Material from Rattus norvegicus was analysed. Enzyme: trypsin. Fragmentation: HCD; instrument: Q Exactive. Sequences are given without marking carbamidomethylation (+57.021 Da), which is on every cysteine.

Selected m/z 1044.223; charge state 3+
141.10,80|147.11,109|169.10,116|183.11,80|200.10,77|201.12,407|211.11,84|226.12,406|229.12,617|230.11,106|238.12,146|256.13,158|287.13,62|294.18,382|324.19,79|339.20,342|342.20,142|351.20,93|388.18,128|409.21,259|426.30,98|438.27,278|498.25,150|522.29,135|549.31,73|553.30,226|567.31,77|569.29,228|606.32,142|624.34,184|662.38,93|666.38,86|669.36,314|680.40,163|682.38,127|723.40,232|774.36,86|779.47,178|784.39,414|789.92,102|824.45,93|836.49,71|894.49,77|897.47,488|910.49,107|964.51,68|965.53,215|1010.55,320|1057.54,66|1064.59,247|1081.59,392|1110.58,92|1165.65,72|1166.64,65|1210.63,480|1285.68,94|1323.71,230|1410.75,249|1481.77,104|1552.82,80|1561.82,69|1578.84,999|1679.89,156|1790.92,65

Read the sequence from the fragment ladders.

For precursor m/z 1044.223 and charge 3+: neutral mass 3129.647 Da.

From a start of water plus a proton (19.018), the y ions read from the C-terminal end:
y1 147.11: +128.09 = K
y2 294.18: +147.07 = F
y3 409.21: +115.03 = D
y4 522.29: +113.08 = L/I
y5 669.36: +147.07 = F
y6 784.39: +115.03 = D
y7 897.47: +113.08 = L/I
y8 1010.55: +113.08 = L/I
y9 1081.59: +71.04 = A
y10 1210.63: +129.04 = E
y12 1410.75: +200.12 = possibly L/I + S, or T + V
y14 1578.84: +168.09 = possibly A + P
y15 1679.89: +101.05 = T
Remaining mass between the last y ion and MH+: 1450.76 = an unresolved gap

b series, N-terminal end first, starting from the mass of a proton (1.007):
b2 229.12: +228.11 = possibly D + L/I, or E + V, or M + P
b3 342.20: +113.08 = L/I
b5 567.31: +225.11 = possibly P + Q
b6 680.40: +113.09 = L/I
b7 779.47: +99.07 = V
b8 894.49: +115.02 = D
b9 965.53: +71.04 = A
b10 1064.59: +99.06 = V
b11 1165.65: +101.06 = T
b13 1323.71: +158.06 = possibly A + S, or G + T
b15 1552.82: +229.11 = possibly Q + T

Between the cleavages of b 1323.71 and y 1679.89, by the precursor mass: 128.06 = Q

Partial sequence: [228.11]L[225.11]LVDAVT[158.06]QT[168.09][200.12]EALLDFLDFK. L stands for leucine or isoleucine, which have the same mass.

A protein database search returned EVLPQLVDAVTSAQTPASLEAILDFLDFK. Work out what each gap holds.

228.11 = EV (calculated 228.111)
225.11 = PQ (calculated 225.111)
158.06 = SA (calculated 158.069)
168.09 = PA (calculated 168.090)
200.12 = SL (calculated 200.116)
Calculated mass 3129.649 Da; observed 3129.647 Da.

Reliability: 0.99
Annotation: int. PA-CO at 141.10; y1 at 147.11; int. PA at 169.10; int. AQ at 200.10; a2 at 201.12; b2-H2O at 211.11; int. PQ at 226.12; b2 at 229.12; int. QT at 230.11; int. PAS-H2O at 238.12; int. PAS at 256.13; int. SAQ at 287.13; y2 at 294.18; b3-H2O at 324.19; int. LPQ at 339.20; b3 at 342.20; int. TSAQ at 388.18; y3 at 409.21; int. VLPQ at 438.27; int. PASLE at 498.25; y4 at 522.29; b5-H2O at 549.31; int. PQLVD at 553.30; b5 at 567.31; int. PASLEA at 569.29; int. PQLVDA at 624.34; b6-H2O at 662.38; y5 at 669.36; b6 at 680.40; b7 at 779.47; y6 at 784.39; y14^2 at 789.92; b8 at 894.49; y7 at 897.47; b9 at 965.53; y8 at 1010.55; b10 at 1064.59; y9 at 1081.59; y21-NH3^2 at 1110.58; b11 at 1165.65; y10 at 1210.63; b13 at 1323.71; y12 at 1410.75; b15 at 1552.82; y14-NH3 at 1561.82; y14 at 1578.84; y15 at 1679.89; b18-NH3 at 1790.92